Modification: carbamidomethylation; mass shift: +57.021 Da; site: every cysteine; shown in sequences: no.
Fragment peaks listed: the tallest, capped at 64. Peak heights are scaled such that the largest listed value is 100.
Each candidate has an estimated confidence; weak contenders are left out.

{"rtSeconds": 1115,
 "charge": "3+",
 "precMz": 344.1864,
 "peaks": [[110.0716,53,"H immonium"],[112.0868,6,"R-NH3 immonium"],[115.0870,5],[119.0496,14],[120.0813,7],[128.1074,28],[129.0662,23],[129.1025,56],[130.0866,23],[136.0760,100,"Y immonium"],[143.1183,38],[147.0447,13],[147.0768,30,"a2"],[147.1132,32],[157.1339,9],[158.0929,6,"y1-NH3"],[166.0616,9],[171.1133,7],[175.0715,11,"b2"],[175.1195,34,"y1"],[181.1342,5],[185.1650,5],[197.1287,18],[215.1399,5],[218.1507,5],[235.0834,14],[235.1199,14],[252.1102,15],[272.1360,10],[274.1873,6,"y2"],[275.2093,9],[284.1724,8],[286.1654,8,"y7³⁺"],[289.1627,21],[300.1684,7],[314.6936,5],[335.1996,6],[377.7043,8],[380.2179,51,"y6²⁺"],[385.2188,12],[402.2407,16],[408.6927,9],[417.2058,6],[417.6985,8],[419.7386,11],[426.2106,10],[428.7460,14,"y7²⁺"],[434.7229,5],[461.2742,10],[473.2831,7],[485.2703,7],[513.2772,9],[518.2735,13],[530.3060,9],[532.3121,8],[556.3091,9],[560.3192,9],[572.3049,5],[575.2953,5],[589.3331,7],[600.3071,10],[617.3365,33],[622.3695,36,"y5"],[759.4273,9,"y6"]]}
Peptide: SSPHGYKVR (firm)
Molecular formula: C45H71N15O13 | Calculated monoisotopic mass: 1029.5356 Da | Precursor mass error: +1.7 ppm | Explained intensity: 36% | Bonds covered: 5 of 8 | Order not fixed by the main ion series: G5-K7

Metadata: The sample analysed here came from Bombyx mori. Sample details: material: whole animal; time: pupa, day 3 post-pupation; stage: pupa. For digestion, trypsin was used. Fragmentation by HCD; spectra measured on Orbitrap Exploris 480.